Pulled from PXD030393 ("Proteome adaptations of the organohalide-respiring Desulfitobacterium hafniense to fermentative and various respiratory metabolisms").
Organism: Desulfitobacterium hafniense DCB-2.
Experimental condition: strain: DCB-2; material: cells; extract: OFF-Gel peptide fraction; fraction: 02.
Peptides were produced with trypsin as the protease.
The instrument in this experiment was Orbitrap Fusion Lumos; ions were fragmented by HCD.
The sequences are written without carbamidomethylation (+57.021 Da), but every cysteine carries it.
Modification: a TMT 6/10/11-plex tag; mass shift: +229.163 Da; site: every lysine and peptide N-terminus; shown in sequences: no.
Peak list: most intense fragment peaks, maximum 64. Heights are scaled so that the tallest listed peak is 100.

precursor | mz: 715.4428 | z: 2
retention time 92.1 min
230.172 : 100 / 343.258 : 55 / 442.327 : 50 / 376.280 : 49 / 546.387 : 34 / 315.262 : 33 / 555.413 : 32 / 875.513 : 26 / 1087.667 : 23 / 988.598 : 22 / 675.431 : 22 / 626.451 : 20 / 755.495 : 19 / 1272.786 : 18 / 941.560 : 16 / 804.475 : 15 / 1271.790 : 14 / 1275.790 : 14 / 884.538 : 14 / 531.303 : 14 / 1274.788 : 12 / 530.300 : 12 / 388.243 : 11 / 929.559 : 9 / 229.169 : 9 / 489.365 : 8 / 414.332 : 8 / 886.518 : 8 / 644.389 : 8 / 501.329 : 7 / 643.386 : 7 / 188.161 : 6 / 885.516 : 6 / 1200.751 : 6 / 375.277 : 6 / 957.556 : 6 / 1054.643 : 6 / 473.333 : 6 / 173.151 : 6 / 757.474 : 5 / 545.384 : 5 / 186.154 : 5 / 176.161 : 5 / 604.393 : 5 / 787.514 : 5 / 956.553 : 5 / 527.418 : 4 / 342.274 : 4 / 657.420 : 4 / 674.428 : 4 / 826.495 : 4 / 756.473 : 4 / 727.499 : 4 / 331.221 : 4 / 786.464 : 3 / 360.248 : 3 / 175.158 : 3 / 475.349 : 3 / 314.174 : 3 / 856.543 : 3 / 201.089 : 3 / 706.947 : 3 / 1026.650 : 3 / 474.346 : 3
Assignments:
ion	m/z
y1 +K	376.280
y3 +LD	604.393
y6 +PLD	929.559
b2 +GT	388.243
b3 +I	501.329
b6 +PLD	826.495
a2	360.248
a3	473.333
intact tag	230.172
Call: GTIPLDLDK
Probability correct: 0.90
Modified residues: only the fixed ones | Calculated monoisotopic mass: 1428.8594 Da | Mass error: +8.2 ppm | Share of listed intensity explained: 23% | Bonds covered: 4 of 8 | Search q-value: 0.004 | Precursor neutral mass: 1428.871 Da